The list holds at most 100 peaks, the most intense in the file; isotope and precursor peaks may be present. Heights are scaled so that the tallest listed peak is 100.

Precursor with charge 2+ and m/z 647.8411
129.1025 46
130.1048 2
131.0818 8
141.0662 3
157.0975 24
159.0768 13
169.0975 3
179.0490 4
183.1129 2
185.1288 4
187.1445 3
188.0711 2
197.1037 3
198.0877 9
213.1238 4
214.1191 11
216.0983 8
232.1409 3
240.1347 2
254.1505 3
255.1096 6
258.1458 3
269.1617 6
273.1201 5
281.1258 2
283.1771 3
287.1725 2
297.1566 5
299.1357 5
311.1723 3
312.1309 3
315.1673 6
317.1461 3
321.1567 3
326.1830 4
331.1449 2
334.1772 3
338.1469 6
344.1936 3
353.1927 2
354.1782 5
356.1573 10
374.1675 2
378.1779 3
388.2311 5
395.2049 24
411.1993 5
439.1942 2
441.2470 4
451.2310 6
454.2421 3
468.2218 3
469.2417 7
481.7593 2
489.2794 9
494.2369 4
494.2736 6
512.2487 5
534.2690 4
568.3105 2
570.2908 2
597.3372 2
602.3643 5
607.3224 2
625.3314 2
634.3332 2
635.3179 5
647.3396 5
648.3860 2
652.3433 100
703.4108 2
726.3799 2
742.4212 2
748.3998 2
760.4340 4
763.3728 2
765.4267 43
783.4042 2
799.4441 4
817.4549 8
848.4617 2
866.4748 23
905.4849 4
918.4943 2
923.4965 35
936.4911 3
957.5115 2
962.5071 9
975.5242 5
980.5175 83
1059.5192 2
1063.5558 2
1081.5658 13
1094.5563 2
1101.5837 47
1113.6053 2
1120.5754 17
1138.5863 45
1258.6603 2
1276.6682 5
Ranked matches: {"GVGTGGTITGVGRY": "confident"}
Modifications: none
Chemical formula: C55H91N17O19
Intensity explained: 71%
Bonds covered: 10 of 13
Protein's organism: Caenorhabditis elegans
Residues whose order the peaks leave open: G1-V2, T9-G10, G12-R13
Ions assigned:
y6	652.3433
y10	980.5175
a2	129.1025
y12	1138.5863
y7	765.4267
y9	923.4965
y3	395.2049
b2	157.0975
y8	866.4748
y12-H2O	1120.5754
y11	1081.5658
int(GT)	159.0768
b3	214.1191
y10-H2O	962.5071
int(GTG-H2O)	198.0877
int(GTG)	216.0983
int(GT-CO)	131.0818
b4	315.1673
y4	494.2736
y6-NH3	635.3179
b7-H2O	512.2487
b6-H2O	411.1993
int(GTGG)	273.1201
b5-H2O	354.1782
b4-H2O	297.1566
y9-H2O	905.4849
y5-NH3	534.2690
y2-NH3	321.1567
int(GT-H2O)	141.0662
y3-NH3	378.1779
int(TGGT)	317.1461
int(VGT)	258.1458
y6-H2O	634.3332
int(VGT-H2O)	240.1347
a2 isotope	130.1048
a4	287.1725
y8-H2O	848.4617
b9-H2O	726.3799
y10-H2O++	481.7593
b8-H2O	625.3314
y11-H2O	1063.5558
b13	1113.6053
y7-NH3	748.3998
b10-H2O	783.4042

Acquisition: Sample origin: Caenorhabditis elegans. Sample details: strain: syp-4::ha(ie29); gfp::cosa-1(meIs8); genotype: HA-tagged SYP-4, GFP-tagged COSA-1; material: meiotic nuclei from germline; time: young adult (48 hours after L1); medium: peptone-enriched nematode growth medium with E. coli OP50; treatment: bait: anti-HA antibody (SYP-4::HA); extract: anti-HA immunoprecipitation, in-gel digestion. Digestion of the proteins employed chymotrypsin.